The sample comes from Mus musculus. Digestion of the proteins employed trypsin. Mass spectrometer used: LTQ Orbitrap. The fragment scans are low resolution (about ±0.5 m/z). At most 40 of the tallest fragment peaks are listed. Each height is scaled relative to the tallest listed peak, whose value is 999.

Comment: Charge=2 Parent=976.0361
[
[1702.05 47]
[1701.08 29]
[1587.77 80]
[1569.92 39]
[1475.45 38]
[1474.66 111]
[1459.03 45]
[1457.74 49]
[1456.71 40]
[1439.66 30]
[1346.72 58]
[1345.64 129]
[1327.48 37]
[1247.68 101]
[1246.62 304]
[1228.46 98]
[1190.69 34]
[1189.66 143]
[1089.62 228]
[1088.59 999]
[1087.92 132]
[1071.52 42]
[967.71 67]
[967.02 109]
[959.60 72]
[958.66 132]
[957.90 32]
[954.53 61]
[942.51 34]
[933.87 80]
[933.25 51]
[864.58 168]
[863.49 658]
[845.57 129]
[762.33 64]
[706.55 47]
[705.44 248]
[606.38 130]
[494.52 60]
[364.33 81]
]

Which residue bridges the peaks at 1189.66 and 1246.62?
They sit 56.96 apart, and that matches glycine (G) (residue mass 57.02).

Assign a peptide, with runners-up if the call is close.
LHIIEVGTPPTGNQPFPK(+6)
Certainty: very high

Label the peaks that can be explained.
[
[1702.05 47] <b16>
[1701.08 29] <y16>
[1587.77 80] <y15>
[1569.92 39] <y15-H2O>
[1475.45 38] <?>
[1474.66 111] <y14>
[1459.03 45] <?>
[1457.74 49] <?>
[1456.71 40] <y14-H2O>
[1439.66 30] <b14-H2O>
[1346.72 58] <y13 iso1>
[1345.64 129] <y13>
[1327.48 37] <?>
[1247.68 101] <y12 iso1>
[1246.62 304] <y12>
[1228.46 98] <?>
[1190.69 34] <y11 iso1>
[1189.66 143] <y11>
[1089.62 228] <y10 iso1>
[1088.59 999] <y10>
[1087.92 132] <?>
[1071.52 42] <y10-NH3>
[967.71 67] <?>
[967.02 109] <prec-H2O++>
[959.60 72] <?>
[958.66 132] <?>
[957.90 32] <?>
[954.53 61] <?>
[942.51 34] <b9-H2O>
[933.87 80] <?>
[933.25 51] <?>
[864.58 168] <b8 iso1>
[863.49 658] <b8>
[845.57 129] <b8-H2O>
[762.33 64] <b7>
[706.55 47] <b6 iso1>
[705.44 248] <b6>
[606.38 130] <b5>
[494.52 60] <y4>
[364.33 81] <b3>
]

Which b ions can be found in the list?
b3, b5, b6, b7, b8 and b16.

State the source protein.
Clathrin heavy chain 1 (Cltc, Q68FD5), residues 228 to 245; the same sequence is also encoded elsewhere (other genes: 1).

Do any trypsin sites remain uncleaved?
It has none.